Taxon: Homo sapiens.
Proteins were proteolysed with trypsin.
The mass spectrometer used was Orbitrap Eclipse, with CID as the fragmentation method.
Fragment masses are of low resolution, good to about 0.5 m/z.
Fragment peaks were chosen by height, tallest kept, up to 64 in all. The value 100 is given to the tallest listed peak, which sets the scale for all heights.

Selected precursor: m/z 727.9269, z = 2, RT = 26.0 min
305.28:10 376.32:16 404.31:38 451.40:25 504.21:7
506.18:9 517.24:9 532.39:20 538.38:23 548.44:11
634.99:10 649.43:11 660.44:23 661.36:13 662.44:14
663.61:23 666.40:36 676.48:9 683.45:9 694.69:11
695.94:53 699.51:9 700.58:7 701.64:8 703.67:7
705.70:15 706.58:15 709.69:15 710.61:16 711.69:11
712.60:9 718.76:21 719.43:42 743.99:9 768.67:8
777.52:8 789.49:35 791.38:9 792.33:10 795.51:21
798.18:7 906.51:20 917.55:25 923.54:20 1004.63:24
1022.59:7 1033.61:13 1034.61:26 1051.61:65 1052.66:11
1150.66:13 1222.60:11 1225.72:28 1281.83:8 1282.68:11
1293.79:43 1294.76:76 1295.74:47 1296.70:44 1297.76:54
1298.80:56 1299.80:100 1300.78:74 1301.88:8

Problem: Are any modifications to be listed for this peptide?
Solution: Yes. Reportable: a TMTpro tag on the N-terminus and a TMTpro tag on K7.

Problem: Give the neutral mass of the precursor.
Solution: M = (m/z − 1.00728) × 2 = 1453.839 Da.

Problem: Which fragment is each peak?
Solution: 451.40 [y1 +K[TMTpro]], 538.38 [y2 +S], 666.40 [y3 +Q], 795.51 [y4 +E], 923.54 [y5 +Q], 1051.61 [y6 +Q], 404.31 [b1 +[TMTpro]-V], 532.39 [b2 +Q], 660.44 [b3 +Q], 789.49 [b4 +E], 917.55 [b5 +Q], 1004.63 [b6 +S], 649.43 [y3-NH3], 777.52 [y4-H2O], 906.51 [y5-NH3], 1033.61 [y6-H2O], 1034.61 [y6-NH3], 376.32 [a1], 661.36 [b3 M+1], 1052.66 [y6 M+1]

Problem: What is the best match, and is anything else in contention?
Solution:
- [TMTpro]-VQQEQSK[TMTpro] - 99%

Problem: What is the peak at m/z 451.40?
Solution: m/z 451.40, ion y1, the last residue (K), charge 1+.

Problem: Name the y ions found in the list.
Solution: y1, y2, y3, y4, y5 and y6.

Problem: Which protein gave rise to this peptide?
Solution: Rab GTPase-binding effector protein 2 (RABEP2, Q9H5N1), residues 491 to 497.

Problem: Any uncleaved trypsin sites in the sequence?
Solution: Count: 0.